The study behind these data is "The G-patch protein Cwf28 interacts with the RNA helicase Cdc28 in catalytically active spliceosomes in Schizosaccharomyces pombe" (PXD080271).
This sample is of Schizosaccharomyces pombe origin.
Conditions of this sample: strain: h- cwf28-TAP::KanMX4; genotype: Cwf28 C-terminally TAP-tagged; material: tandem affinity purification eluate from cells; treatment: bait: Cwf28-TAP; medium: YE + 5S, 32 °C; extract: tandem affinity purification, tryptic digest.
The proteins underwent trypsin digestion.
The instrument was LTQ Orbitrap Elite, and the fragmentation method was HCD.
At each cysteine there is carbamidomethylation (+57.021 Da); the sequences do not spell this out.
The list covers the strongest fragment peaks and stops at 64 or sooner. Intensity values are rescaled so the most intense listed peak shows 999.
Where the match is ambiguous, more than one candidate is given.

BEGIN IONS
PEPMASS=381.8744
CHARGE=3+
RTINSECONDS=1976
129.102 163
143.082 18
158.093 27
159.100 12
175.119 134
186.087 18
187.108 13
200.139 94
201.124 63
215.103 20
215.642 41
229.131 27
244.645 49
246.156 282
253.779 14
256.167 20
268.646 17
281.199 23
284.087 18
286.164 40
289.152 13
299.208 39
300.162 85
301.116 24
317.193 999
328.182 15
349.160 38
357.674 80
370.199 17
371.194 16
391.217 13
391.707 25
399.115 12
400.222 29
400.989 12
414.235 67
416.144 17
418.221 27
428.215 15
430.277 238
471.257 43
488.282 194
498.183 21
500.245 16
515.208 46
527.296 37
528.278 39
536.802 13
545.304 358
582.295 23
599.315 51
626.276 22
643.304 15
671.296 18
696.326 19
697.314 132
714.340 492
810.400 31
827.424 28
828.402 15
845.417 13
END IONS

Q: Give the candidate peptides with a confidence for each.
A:
  AKVDGQDLAAR	secure, 98%

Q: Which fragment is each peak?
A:
143.082 int. AA
158.093 y1-17
159.100 y3^2+
175.119 y1
186.087 int. GQ
187.108 int. VD-28
200.139 b2
215.103 int. VD
215.642 y4^2+
229.131 y2-17
246.156 y2
256.167 int. LAA
281.199 b3-18
299.208 b3
300.162 b6^2+
301.116 int. DGQ
317.193 y3
328.182 y6-18^2+
349.160 b7-17^2+
357.674 b7^2+
371.194 int. DLAA
400.222 int. KVDG
414.235 b4
416.144 int. DGQD
428.215 int. QDLA
430.277 y4
471.257 b5
527.296 y5-18
528.278 y5-17
545.304 y5
599.315 b6
696.326 b7-18
697.314 b7-17
714.340 b7
810.400 b8-17
827.424 b8
845.417 y8

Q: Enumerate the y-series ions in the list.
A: y1, y2, y3, y4, y5 and y8.

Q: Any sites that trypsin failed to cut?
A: It contains 1, located after K2.